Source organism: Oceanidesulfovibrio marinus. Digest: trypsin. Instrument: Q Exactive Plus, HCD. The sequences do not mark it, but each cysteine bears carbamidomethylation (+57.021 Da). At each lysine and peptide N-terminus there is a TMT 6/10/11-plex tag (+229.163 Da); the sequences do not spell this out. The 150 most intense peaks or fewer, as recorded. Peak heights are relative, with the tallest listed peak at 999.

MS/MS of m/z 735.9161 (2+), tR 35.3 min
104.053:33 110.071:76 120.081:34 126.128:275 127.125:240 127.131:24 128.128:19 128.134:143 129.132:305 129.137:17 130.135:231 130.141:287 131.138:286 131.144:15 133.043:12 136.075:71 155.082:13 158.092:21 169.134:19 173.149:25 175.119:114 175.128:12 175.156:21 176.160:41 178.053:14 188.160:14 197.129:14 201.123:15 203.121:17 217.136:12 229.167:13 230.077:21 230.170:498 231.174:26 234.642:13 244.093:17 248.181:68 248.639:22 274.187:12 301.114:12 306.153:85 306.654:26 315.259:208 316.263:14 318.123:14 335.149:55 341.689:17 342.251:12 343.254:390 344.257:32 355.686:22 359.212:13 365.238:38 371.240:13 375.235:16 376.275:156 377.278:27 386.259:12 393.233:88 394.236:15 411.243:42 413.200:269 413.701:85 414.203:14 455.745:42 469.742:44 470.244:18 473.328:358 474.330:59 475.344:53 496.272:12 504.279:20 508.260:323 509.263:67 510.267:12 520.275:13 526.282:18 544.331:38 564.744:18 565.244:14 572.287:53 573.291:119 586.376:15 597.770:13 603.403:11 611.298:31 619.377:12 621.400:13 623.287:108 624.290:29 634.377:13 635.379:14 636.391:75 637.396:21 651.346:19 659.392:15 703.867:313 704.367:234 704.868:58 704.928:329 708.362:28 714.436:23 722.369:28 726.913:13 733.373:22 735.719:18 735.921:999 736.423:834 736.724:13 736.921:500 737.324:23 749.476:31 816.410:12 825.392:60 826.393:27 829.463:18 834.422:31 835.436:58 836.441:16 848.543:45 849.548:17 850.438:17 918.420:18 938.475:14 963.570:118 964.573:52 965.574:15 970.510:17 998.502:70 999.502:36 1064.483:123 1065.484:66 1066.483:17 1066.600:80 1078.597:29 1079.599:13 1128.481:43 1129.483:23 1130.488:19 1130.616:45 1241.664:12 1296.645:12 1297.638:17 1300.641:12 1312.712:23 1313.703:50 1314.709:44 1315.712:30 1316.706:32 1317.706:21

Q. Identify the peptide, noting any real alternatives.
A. YN[+0.9840]DVLYPK (0.99)

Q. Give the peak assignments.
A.
376.275	y(1)
473.328	y(2)
636.391	y(3)
749.476	y(4)
848.543	y(5)
963.570	y(6)
1078.597	y(7)
393.233	b(1)
508.260	b(2)
623.287	b(3)
835.436	b(5)
998.502	b(6)
365.238	a(1)
970.510	a(6)
726.913	prec-18^2
136.075	Y immonium
230.170	cleaved tag
126.128	tag reporter
127.125	tag reporter
127.131	tag reporter
128.128	tag reporter
128.134	tag reporter
129.132	tag reporter
129.137	tag reporter
130.135	tag reporter
130.141	tag reporter
131.138	tag reporter
131.144	tag reporter
231.174	cleaved tag isotope
377.278	y(1) isotope
394.236	b(1) isotope
474.330	y(2) isotope
509.263	b(2) isotope
510.267	b(2) 2nd isotope
624.290	b(3) isotope
637.396	y(3) isotope
836.441	b(5) isotope
849.548	y(5) isotope
964.573	y(6) isotope
965.574	y(6) 2nd isotope
999.502	b(6) isotope
1079.599	y(7) isotope

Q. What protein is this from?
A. RelA/SpoT domain-containing protein (E8L03_09400, A0ABX6NEV4), residues 350 to 357.

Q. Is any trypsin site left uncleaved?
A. The peptide contains none.